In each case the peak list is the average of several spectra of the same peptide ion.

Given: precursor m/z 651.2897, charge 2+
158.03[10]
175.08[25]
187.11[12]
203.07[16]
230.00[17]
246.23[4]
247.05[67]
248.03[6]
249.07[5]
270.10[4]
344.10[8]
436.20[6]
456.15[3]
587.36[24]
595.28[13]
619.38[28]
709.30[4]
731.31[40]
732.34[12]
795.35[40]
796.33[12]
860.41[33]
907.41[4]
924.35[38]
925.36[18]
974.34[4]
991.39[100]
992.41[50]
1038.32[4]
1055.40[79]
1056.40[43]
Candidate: VM(ox)MESLM(ox)C(cam)LR
Estimated probability: 0.99
Calculated monoisotopic mass: 1300.5648 Da | Backbone bonds with an ion: 5 of 9
Annotated peaks: y_1-NH3 (158.03), y_1 (175.08), b_2-NH3 (230.00), b_2 (247.05), y_2-H2O (270.10), y_4 (595.28), y_6 (795.35), y_6 M+1 (796.33), y_7-NH3 (907.41), y_7 (924.35), y_7 M+1 (925.36), y_8-NH3 (1038.32), y_8 (1055.40), y_8 M+1 (1056.40)

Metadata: The biological source of the sample is Zea mays. Fragment ions were generated by HCD. Fragments were measured at unit resolution, so match them within 0.5 m/z.